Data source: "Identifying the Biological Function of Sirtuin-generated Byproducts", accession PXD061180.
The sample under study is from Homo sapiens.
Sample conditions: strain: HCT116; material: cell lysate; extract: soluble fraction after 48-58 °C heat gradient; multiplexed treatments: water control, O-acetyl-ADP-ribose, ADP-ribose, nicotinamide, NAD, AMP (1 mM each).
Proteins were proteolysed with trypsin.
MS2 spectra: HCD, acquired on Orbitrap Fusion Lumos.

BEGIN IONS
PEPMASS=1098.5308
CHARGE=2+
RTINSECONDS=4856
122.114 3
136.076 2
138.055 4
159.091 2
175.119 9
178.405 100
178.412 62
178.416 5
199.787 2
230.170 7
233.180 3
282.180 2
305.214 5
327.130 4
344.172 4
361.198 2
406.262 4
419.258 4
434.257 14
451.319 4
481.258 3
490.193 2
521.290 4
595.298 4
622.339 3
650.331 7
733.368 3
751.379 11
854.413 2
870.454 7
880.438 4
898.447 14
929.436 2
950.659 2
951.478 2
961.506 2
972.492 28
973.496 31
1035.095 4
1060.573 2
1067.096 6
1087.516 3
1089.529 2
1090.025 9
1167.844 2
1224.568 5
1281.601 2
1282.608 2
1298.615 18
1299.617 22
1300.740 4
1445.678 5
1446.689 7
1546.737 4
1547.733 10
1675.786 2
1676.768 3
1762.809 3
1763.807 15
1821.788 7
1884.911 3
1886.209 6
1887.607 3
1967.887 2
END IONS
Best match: [TMTpro]-ESETFPNDYTLSFWR
Match confidence: 99%
Elemental formula: C95[13C]7H143N21[15N]2O31
Monoisotopic mass: 2195.0496 Da
Precursor mass error: -1.2 ppm
Matched intensity: 46%
Cleavages seen: 10 of 14
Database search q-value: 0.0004
Protein: 1-phosphatidylinositol 4,5-bisphosphate phosphodiesterase gamma-2 (PLCG2, P16885)
Residues the ladder does not order: P6-N7, Y9-L11, S12-F13
Fragment ions: imm Y (136.076); imm W (159.091); y1 (175.119); whole tag (305.214); internal-PND (327.130); y2-17 (344.172); y2 (361.198); a1 (406.262); b1 (434.257); internal-PNDY (490.193); b2 (521.290); y4 (595.298); a3 (622.339); b3 (650.331); b4-18 (733.368); b4 (751.379); a5 (870.454); b5-18 (880.438); b5 (898.447); y7 (972.492); y7+i (973.496); y8 (1087.516); precursor-18(2+) (1089.529); precursor-17(2+) (1090.025); b8 (1224.568); y10 (1298.615); y10+i (1299.617); y11 (1445.678); y11+i (1446.689); y12 (1546.737); y13 (1675.786); y14 (1762.809)